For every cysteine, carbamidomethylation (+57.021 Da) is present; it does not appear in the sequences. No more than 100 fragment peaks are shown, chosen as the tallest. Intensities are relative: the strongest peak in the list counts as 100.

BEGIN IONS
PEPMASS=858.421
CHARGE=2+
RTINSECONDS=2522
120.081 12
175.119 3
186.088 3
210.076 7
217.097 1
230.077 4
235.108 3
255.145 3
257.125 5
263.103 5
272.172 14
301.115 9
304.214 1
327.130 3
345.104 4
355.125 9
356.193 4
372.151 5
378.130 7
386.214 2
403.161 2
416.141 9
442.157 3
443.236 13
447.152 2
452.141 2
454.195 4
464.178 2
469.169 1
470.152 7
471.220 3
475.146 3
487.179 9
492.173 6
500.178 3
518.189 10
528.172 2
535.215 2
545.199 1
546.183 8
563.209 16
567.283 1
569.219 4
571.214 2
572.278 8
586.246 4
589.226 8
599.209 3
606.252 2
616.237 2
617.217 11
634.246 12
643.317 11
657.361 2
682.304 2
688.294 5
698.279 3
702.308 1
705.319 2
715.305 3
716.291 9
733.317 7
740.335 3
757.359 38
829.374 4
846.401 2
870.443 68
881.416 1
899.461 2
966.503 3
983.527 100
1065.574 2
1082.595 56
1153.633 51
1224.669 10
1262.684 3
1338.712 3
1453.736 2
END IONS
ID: FDDNAAVIINAEGNPR, near certain, 99%
PTMs: none; Chemical formula: C73H114N22O26; Share of listed intensity explained: 83%; Cleavages seen: 14 of 15; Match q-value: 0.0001; Protein: Large ribosomal subunit protein uL14 (rplN, P73310); Residues: 79-94; Protein's organism: Synechocystis sp.
Peaks accounted for: 983.527 = y9, 870.443 = y8, 1082.595 = y10, 1153.633 = y11, 757.359 = y7, 563.209 = b5, 272.172 = y2, 443.236 = y4, 634.246 = b6, 120.081 = immonium F, 617.217 = b6-NH3, 643.317 = y6, 1224.669 = y12, 416.141 = int DDNA, 716.291 = b7-NH3, 301.115 = int DNA, 546.183 = b5-NH3, 572.278 = y5, 733.317 = b7, 378.130 = b3, 492.173 = b4, 263.103 = b2, 372.151 = int DNAA, 257.125 = int NAA, 230.077 = int DN, 345.104 = int DDN, 829.374 = b8-NH3, 356.193 = int NAAV, 235.108 = a2, 186.088 = int NA, 740.335 = y7-NH3, 475.146 = b4-NH3, 255.145 = y2-NH3, 175.119 = y1, 1338.712 = y13, 966.503 = y9-NH3, 715.305 = b7-H2O, 846.401 = b8, 535.215 = a5, 616.237 = b6-H2O, 1453.736 = y14, 606.252 = a6, 1065.574 = y10-NH3, 705.319 = a7, 464.178 = a4, 386.214 = y3, 545.199 = b5-H2O

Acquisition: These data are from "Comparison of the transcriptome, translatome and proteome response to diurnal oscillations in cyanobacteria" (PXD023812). Organism(s): Synechocystis sp. PCC 6803 substr. GT-I. Sample conditions: strain: PCC 6803 substrain GT-I; material: cells; medium: BG-11; setting: turbidostat photobioreactor, artificial day-night light regime, 7% CO2. Peptides were generated by digestion with trypsin. Data were collected with HCD fragmentation on Q Exactive HF.